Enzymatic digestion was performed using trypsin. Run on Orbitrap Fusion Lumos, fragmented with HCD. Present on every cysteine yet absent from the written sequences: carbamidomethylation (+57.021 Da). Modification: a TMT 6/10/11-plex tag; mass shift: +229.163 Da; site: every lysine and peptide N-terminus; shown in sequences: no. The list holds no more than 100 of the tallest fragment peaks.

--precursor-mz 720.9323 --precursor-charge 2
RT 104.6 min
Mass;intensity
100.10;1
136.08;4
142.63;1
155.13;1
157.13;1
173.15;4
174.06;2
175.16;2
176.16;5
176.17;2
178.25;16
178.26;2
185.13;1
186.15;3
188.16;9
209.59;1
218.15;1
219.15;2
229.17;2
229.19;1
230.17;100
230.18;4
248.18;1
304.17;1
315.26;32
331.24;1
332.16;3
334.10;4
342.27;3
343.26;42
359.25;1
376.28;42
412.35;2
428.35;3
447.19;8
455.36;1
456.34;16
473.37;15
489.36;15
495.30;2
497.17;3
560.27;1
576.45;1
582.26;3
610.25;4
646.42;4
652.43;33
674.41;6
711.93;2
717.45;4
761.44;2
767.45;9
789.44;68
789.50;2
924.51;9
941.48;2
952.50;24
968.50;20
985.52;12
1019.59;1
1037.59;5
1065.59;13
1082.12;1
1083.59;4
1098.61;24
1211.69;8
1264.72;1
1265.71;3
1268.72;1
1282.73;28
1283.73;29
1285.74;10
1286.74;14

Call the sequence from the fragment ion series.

A precursor at m/z 720.9323 with charge 2+ means a neutral mass of 1439.850 Da.

y series (read from the C-terminus; start 19.018, water plus a proton):
y1 376.28: +357.26 = K(+229.16)
y2 489.36: +113.08 = L/I
y3 652.43: +163.07 = Y
y4 767.45: +115.02 = D
y(n) 985.52: +218.07 = perhaps A + M(+15.99), or M + S (order unknown)
y(n) 1098.61: +113.09 = L/I
Remaining mass between the last y ion and MH+: 342.25 = L/I with the terminal +229.16

b ladder, starting at 1.007 for a proton, read from the N-terminus:
b1 343.26: +342.25 = L/I with the terminal +229.16
b2 456.34: +113.08 = L/I
b(n) 674.41: +218.07 = perhaps A + M(+15.99), or M + S (order unknown)
b(n) 789.44: +115.03 = D
b(n) 952.50: +163.06 = Y
b(n) 1065.59: +113.09 = L/I
MH+ - H2O - last b ion: 357.26 = K(+229.16)

So far the sequence reads LL[218.07]DYLK, with masses in place of the unread parts. Mass does not tell L from I, so L stands for either.

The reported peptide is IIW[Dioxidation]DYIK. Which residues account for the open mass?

218.07 = W[Dioxidation] (calculated 218.069)
Its calculated mass is 1439.843 Da, and the precursor gives 1439.850.

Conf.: highly likely, 90%
Identified fragments: 136.08 imm. Y, 230.17 cleaved tag, 304.17 internal IW[Dioxidation]-CO, 315.26 a1, 332.16 internal IW[Dioxidation], 334.10 internal W[Dioxidation]D, 343.26 b1, 359.25 y1-NH3, 376.28 y1, 428.35 a2, 447.19 internal IW[Dioxidation]D, 456.34 b2, 489.36 y2, 497.17 internal W[Dioxidation]DY, 610.25 internal IW[Dioxidation]DY, 646.42 a3, 652.43 y3, 674.41 b3, 711.93 precursor-H2O++, 761.44 a4, 767.45 y4, 789.44 b4, 924.51 a5, 952.50 b5, 968.50 y5-NH3, 985.52 y5, 1037.59 a6, 1065.59 b6, 1098.61 y6